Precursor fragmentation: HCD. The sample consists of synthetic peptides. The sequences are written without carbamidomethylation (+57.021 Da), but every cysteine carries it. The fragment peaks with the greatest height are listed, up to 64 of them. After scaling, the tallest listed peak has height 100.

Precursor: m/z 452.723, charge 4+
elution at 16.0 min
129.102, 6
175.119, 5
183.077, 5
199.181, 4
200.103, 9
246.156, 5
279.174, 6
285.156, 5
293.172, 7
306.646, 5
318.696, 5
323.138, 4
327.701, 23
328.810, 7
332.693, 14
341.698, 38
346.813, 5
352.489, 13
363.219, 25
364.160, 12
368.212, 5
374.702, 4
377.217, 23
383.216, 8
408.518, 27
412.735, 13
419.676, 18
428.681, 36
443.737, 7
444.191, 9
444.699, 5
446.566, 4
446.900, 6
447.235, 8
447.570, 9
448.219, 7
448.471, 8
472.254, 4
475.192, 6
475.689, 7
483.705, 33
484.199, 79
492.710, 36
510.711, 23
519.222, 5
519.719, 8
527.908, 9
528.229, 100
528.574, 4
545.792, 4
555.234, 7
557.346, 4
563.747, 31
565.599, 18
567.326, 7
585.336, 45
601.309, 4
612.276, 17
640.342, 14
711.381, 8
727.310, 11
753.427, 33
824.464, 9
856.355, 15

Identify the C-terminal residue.
Arginine, R.

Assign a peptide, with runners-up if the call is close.
LLRDSPAAQEDNDHAR
Reliability: almost certain, 99%

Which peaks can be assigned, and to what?
| m/z | ion |
|---|---|
| 175.119 | y1 |
| 199.181 | a2 |
| 200.103 | int. AQ |
| 246.156 | y2 |
| 293.172 | b5(2+) |
| 306.646 | y5(2+) |
| 328.810 | y8(3+) |
| 332.693 | b6-H2O(2+) |
| 341.698 | b6(2+) |
| 352.489 | y9(3+) |
| 364.160 | y6(2+) |
| 368.212 | b7-H2O(2+) |
| 377.217 | b7(2+) |
| 383.216 | y3 |
| 408.518 | y11(3+) |
| 412.735 | b8(2+) |
| 419.676 | y7-H2O(2+) |
| 428.681 | y7(2+) |
| 448.219 | p-H2O(4+) |
| 448.471 | p-NH3(4+) |
| 472.254 | int. LRDS |
| 483.705 | y8-H2O(2+) |
| 484.199 | y8-NH3(2+) |
| 492.710 | y8(2+) |
| 519.222 | y9-H2O(2+) |
| 519.719 | y9-NH3(2+) |
| 527.908 | y14(3+) |
| 528.229 | y9(2+) |
| 555.234 | y10-NH3(2+) |
| 563.747 | y10(2+) |
| 565.599 | y15(3+) |
| 567.326 | b5-H2O |
| 585.336 | b5 |
| 727.310 | y6 |
| 753.427 | b7 |
| 824.464 | b8 |
| 856.355 | y7 |